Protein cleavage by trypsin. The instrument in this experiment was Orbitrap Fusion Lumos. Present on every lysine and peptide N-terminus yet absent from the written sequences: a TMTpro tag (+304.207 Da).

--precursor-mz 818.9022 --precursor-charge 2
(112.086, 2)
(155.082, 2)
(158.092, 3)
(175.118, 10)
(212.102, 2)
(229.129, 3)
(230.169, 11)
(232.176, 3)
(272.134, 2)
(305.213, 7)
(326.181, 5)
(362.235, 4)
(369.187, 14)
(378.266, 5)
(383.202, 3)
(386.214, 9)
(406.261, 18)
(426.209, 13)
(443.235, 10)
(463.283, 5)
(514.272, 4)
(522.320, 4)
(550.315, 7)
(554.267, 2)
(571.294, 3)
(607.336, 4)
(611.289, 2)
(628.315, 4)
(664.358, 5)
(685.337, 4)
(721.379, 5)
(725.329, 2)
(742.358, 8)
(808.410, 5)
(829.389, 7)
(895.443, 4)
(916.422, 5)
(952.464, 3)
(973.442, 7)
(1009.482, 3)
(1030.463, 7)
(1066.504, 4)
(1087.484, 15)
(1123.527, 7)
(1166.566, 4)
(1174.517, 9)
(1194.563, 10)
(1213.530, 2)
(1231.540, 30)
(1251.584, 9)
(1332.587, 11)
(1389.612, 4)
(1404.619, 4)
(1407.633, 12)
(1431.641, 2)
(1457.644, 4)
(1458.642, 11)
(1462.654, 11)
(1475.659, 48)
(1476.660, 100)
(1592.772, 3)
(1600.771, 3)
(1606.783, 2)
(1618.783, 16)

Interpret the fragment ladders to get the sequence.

For precursor m/z 818.9022 and charge 2+: neutral mass 1635.790 Da.

y series, read from the C-terminus, starting from water plus a proton (19.018):
y1 175.118: +156.100 = R
y ion 386.214: +211.096 = a gap (could be N + P, in either order)
y ion 443.235: +57.021 = G
y ion 514.272: +71.037 = A
y ion 571.294: +57.022 = G
y ion 628.315: +57.021 = G
y ion 685.337: +57.022 = G
y ion 742.358: +57.021 = G
y ion 829.389: +87.031 = S
y ion 916.422: +87.033 = S
y ion 973.442: +57.020 = G
y ion 1030.463: +57.021 = G
y ion 1087.484: +57.021 = G
y ion 1174.517: +87.033 = S
y ion 1231.540: +57.023 = G
From the last y ion to the intact peptide (MH+): 405.26 = T with the terminal +304.21

Reading the b ions from the N-terminus, with a proton (1.007) as the start:
b1 406.261: +405.254 = T with the terminal +304.21
b2 463.283: +57.022 = G
b3 550.315: +87.032 = S
b4 607.336: +57.021 = G
b5 664.358: +57.022 = G
b6 721.379: +57.021 = G
b7 808.410: +87.031 = S
b8 895.443: +87.033 = S
b9 952.464: +57.021 = G
b10 1009.482: +57.018 = G
b11 1066.504: +57.022 = G
b12 1123.527: +57.023 = G
b13 1194.563: +71.036 = A
b14 1251.584: +57.021 = G

Together the steps give TGSGGGSSGGGGAG[211.096 Da]R, with each open stretch written as its mass.

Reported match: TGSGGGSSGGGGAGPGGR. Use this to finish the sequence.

PGG accounts for the 211.096 gap (calc. 211.096).
The peptide's calculated mass is 1635.789 Da.

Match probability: 0.99
Fragment matches: 112.09 is immonium R-NH3 | 155.08 is int. GP | 158.09 is y1-NH3 | 175.12 is y1 | 212.10 is int. GPG | 272.13 is y3-NH3 | 305.21 is cleaved tag | 369.19 is y4-NH3 | 378.27 is a1 | 386.21 is y4 | 406.26 is b1 | 426.21 is y5-NH3 | 443.24 is y5 | 463.28 is b2 | 514.27 is y6 | 522.32 is a3 | 550.32 is b3 | 554.27 is y7-NH3 | 571.29 is y7 | 607.34 is b4 | 611.29 is y8-NH3 | 628.32 is y8 | 664.36 is b5 | 685.34 is y9 | 721.38 is b6 | 725.33 is y10-NH3 | 742.36 is y10 | 808.41 is b7 | 829.39 is y11 | 895.44 is b8 | 916.42 is y12 | 952.46 is b9 | 973.44 is y13 | 1009.48 is b10 | 1030.46 is y14 | 1066.50 is b11 | 1087.48 is y15 | 1123.53 is b12 | 1166.57 is a13 | 1174.52 is y16 | 1194.56 is b13 | 1213.53 is y17-H2O | 1231.54 is y17 | 1251.58 is b14